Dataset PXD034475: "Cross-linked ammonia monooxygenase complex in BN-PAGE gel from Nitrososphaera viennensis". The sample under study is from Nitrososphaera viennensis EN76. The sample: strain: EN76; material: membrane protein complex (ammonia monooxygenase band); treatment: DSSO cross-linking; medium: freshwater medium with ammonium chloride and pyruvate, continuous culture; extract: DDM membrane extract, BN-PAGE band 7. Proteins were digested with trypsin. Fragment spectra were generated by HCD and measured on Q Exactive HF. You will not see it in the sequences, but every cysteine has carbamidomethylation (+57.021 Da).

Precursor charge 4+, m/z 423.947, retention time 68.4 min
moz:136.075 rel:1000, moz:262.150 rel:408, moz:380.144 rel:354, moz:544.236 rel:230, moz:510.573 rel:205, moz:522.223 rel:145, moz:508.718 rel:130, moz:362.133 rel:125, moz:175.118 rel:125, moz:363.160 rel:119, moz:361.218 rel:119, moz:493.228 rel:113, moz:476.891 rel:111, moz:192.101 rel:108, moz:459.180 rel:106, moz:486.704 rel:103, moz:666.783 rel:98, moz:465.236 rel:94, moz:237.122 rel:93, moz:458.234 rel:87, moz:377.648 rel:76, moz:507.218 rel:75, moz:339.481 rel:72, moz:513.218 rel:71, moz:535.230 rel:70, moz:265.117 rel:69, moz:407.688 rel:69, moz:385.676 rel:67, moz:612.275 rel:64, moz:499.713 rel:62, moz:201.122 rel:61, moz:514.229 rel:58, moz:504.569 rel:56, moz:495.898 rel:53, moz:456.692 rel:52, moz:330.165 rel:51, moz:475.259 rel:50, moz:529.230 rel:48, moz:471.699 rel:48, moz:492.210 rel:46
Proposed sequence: YTDLIASDISTNVSR + a calcium ion in place of two protons (+37.947 Da) (site open) 0.90
Protein match: Uncharacterized protein (NVIE_016740, A0A060HS03)
Protein positions: 809-823
Peak annotations: Imm-Y 136.075, y1 175.118, internal IS 201.122, a2 237.122, y2 262.150, b2 265.117, internal TDL 330.165, y3 361.218, b3-H2O 362.133, b3 380.144, y8-NH3++ 456.692, y4-NH3 458.234, a4 465.236, y4 475.259, b4 493.228, y9-H2O++ 499.713, y9++ 508.718, y10-H2O++ 535.230, y10++ 544.236